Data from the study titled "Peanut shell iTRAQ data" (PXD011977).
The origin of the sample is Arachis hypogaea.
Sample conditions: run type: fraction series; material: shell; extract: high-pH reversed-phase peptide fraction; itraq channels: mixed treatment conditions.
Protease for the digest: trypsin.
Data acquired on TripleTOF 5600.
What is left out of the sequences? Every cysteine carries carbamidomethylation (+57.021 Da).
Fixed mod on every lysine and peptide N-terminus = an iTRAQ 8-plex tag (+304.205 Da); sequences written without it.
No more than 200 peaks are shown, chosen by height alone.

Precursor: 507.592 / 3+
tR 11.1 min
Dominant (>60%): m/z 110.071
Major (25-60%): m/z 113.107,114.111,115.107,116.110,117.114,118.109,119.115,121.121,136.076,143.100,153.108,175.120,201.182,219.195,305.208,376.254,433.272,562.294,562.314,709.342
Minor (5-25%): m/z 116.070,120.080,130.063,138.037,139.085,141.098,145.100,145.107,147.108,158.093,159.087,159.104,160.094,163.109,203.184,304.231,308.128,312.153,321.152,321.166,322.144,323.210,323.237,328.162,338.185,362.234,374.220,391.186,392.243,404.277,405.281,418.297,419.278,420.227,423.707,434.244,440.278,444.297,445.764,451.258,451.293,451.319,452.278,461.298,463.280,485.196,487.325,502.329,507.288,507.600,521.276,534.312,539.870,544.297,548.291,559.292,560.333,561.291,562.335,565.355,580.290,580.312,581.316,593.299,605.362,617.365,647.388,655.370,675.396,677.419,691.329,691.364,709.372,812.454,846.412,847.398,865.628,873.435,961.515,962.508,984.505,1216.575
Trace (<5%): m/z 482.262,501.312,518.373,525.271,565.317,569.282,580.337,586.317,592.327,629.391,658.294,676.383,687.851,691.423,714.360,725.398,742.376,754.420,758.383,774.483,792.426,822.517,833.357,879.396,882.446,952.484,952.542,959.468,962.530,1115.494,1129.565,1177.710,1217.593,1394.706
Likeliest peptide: AGELHEEIYR (0.99)
PTMs: only the fixed ones; Formula: C60[13C]7H105N18[15N]O21; Monoisotopic mass: 1519.7938 Da; Share of listed intensity explained: 47%; Bond coverage: 9 of 9
Explained peaks: H immonium 110.071, reporter ion 113.107, reporter ion 114.111, reporter ion 115.107, reporter ion 116.110, reporter ion 117.114, reporter ion 118.109, reporter ion 119.115, reporter ion 121.121, Y immonium 136.076, y1-NH3 158.093, y1 175.120, y2-NH3 321.152, y2 338.185, b1 376.254, a2 405.281, y6^2 423.707, b2 433.272, y3-NH3 434.244, y3 451.258, a3 534.312, b3-H2O 544.297, y4-H2O 562.294, b3 562.314, y4 580.312, b8^2 592.327, b4 675.396, y5-H2O 691.329, y5 709.342, b5 812.454, y6 846.412